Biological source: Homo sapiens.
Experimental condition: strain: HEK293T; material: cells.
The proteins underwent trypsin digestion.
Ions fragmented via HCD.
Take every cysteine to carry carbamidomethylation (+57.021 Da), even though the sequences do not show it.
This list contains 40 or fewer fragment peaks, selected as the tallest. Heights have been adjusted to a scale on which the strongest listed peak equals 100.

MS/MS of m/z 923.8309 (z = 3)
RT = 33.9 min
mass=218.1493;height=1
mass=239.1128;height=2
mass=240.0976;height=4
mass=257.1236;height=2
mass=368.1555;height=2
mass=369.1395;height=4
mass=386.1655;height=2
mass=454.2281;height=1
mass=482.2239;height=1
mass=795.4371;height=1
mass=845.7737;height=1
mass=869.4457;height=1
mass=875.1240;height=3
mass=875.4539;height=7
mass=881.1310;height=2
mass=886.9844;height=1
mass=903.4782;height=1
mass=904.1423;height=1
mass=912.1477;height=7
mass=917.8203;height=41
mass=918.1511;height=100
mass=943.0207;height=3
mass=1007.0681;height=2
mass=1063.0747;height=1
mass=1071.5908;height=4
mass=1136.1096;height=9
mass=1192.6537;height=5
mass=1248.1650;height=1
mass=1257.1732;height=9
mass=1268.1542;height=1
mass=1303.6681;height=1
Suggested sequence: QQEIEEKLIEEETARRVEELVAK
How sure: 90%
Mods: none | Molecular formula: C118H201N33O43 | Theoretical neutral mass: 2768.4556 Da | Precursor mass error: +5.5 ppm | From protein: Arginine and glutamate-rich protein 1 (ARGLU1, Q9NWB6) | Location: 118-140 | Residues whose order the peaks leave open: L8-V21, A22-K23
Peak labels:
m/z 218.1493: y2 +AK
m/z 943.0207: y16(2+)
m/z 1007.0681: y17(2+) +K
m/z 1071.5908: y18(2+) +E
m/z 1136.1096: y19(2+) +E
m/z 1192.6537: y20(2+) +I
m/z 795.4371: y20(3+)
m/z 1257.1732: y21(2+) +E
m/z 881.1310: y22(3+) +Q
m/z 257.1236: b2 +QQ
m/z 386.1655: b3 +E
m/z 1063.0747: y18-NH3(2+)
m/z 1248.1650: y21-H2O(2+)
m/z 239.1128: b2-H2O
m/z 240.0976: b2-NH3
m/z 368.1555: b3-H2O
m/z 369.1395: b3-NH3
m/z 482.2239: b4-NH3
m/z 1268.1542: b21-NH3(2+)
m/z 1303.6681: b22-NH3(2+)
m/z 917.8203: p-H2O(3+)
m/z 918.1511: p-NH3(3+)